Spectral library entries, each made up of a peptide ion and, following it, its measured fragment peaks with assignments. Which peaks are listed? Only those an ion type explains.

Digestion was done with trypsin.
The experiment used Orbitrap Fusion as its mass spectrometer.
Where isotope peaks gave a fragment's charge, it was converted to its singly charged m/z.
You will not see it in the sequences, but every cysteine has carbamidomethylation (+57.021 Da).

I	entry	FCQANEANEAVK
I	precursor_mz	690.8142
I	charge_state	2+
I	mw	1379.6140
ProductMz	Intensity	Ion
101.071	31	Q immonium
120.081	100	F immonium
129.102	13	y1-H2O
130.086	10	y1-NH3
133.043	14	C(cam) immonium
147.113	27	y1
244.094	8	int. NE
246.180	10	y2
280.112	14	a2
289.097	14	int. CQ
297.119	10	int. ANE-H2O
308.107	45	b2
315.129	11	int. ANE
317.217	11	y3
386.165	3	int. ANEA
436.164	9	b3
560.302	10	y5
631.339	18	y6
760.381	14	y7
857.392	3	y8-NH3
874.429	28	y8
945.461	42	y9
1056.498	22	y10-NH3
1073.523	18	y10
$$$$
P(correct): 0.99

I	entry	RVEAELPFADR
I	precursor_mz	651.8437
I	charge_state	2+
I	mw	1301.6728
ProductMz	Intensity	Ion
112.087	2	R-NH3 immonium
120.081	4	F immonium
157.109	2	y1-H2O
158.093	1	y1-NH3
175.119	14	y1
239.150	1	b2-NH3
273.122	1	y2-NH3
385.220	1	b3
585.301	3	b5
698.380	4	b6
718.383	3	y6
918.468	3	y8
1047.508	1	y9
1128.570	4	b10
1129.560	3	y10-NH3
1302.679	100	precursor
$$$$
P(correct): 0.99

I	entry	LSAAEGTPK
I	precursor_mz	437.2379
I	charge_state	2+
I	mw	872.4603
ProductMz	Intensity	Ion
129.102	26	y1-H2O
147.113	13	y1
173.129	63	a2
183.113	35	b2-H2O
201.123	34	b2
226.155	14	y2-H2O
244.165	100	y2
254.150	17	b3-H2O
384.225	20	y4-H2O
531.279	21	y5
602.314	36	y6
655.338	17	y7-H2O
673.353	76	y7
742.373	19	y8-H2O
760.384	83	y8
$$$$
P(correct): 0.99